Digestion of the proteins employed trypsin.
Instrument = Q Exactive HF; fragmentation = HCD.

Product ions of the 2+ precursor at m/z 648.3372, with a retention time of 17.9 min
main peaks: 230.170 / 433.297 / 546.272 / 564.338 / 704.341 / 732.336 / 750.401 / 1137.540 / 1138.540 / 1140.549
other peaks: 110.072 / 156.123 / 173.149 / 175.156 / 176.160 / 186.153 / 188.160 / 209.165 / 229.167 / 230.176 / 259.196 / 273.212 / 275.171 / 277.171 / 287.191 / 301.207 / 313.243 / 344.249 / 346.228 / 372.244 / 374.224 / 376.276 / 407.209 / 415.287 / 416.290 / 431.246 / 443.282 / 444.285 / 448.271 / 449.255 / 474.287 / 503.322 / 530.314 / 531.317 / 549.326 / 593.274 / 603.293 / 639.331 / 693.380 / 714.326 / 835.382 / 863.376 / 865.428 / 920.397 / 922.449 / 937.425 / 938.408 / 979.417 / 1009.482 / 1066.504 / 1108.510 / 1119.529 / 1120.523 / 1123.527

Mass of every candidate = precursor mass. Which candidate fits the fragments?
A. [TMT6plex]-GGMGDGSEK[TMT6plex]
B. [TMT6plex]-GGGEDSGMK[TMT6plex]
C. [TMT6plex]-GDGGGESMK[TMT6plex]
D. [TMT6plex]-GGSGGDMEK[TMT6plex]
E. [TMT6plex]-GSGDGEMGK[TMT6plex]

E.

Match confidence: 99%
Annotated peaks:
230.17 tag ion
259.20 a1
287.19 b1
346.23 a2
374.22 b2
376.28 y1
415.29 y2-H2O
431.25 b3
433.30 y2
546.27 b4
564.34 y3
603.29 b5
639.33 p-H2O(2+)
693.38 y4
704.34 a6
714.33 b6-H2O
732.34 b6
750.40 y5
835.38 a7
863.38 b7
865.43 y6
920.40 b8
922.45 y7
1009.48 y8